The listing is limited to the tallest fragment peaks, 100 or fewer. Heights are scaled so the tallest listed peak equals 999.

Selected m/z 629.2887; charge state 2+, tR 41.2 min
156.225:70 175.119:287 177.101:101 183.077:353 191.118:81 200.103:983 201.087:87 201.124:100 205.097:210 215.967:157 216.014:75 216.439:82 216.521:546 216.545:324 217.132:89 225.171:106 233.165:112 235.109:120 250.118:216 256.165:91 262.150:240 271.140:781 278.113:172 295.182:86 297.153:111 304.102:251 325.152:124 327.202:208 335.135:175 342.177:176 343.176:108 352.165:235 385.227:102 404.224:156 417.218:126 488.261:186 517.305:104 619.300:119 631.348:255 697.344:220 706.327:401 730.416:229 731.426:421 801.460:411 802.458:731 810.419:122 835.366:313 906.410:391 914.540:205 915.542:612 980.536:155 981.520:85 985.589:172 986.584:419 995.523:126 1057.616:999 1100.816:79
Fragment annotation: 706.327 -> y6 | 906.410 -> y8 | 835.366 -> y7 | 175.119 -> y1 | 352.165 -> b3 | 205.097 -> b2 | 488.261 -> y4 | 417.218 -> y3 | 619.300 -> y5 | 177.101 -> a2
Potential peptides:
1. FGFAESMANQR 99%
PTMs: none
Chemical formula: C54H80N16O17S
Mass error: +1.6 ppm
Share of listed intensity explained: 17%
Bonds covered: 8 of 10
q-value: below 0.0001
Precursor neutral mass: 1256.563 Da
Residues the ladder does not order: F1-G2, N9-Q10
Probably mixed in: AQAALAVNISAAR [z=2] - 200.103 -> b2 | 271.140 -> b3 | 342.177 -> b4 | 404.224 -> y4 | 631.348 -> y6 | 730.416 -> y7 | 801.460 -> y8 | 914.540 -> y9

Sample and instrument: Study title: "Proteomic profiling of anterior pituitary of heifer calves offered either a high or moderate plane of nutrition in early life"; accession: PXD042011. Organism: Bos taurus. The peptides result from digestion with trypsin. MS instrument: Q Exactive HF | fragmentation: HCD.